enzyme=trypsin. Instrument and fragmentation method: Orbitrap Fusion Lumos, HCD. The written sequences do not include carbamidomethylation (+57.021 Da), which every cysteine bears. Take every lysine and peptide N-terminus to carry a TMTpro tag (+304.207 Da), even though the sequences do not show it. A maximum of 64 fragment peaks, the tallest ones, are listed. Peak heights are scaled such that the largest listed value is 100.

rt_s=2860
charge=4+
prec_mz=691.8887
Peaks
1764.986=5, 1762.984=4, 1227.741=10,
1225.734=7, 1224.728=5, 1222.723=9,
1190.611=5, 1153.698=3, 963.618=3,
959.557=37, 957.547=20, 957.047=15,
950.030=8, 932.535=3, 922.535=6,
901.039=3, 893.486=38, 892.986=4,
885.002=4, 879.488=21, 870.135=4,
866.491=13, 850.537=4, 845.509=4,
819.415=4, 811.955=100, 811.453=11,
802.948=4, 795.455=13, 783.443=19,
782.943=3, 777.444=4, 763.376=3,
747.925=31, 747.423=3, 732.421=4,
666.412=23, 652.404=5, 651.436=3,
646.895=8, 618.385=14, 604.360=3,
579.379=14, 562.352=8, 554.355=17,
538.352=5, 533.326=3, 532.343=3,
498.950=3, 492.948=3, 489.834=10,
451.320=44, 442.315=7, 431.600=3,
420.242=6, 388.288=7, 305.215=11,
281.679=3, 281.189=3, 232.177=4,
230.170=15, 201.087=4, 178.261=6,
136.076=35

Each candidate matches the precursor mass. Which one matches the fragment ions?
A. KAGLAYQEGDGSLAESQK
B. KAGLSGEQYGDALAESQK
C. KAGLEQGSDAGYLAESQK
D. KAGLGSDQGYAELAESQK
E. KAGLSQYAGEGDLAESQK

Option: C; peptide: KAGLEQGSDAGYLAESQK. A count of matched b and y ions gives 8 for A, 8 for B, 14 for C, 8 for D and 8 for E.

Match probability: 0.99
Fragment ions: immonium Y = 136.08, AE internal = 201.09, y2-17^2+ = 281.68, cleaved tag = 305.22, y1 = 451.32, b4^2+ = 489.83, b5^2+ = 554.36, y2-17 = 562.35, y2 = 579.38, b6^2+ = 618.39, b7^2+ = 646.90, y3 = 666.41, b9^2+ = 747.93, y4-18 = 777.44, b10^2+ = 783.44, y4 = 795.46, b11-18^2+ = 802.95, b11^2+ = 811.96, y5 = 866.49, b12^2+ = 893.49, b13^2+ = 950.03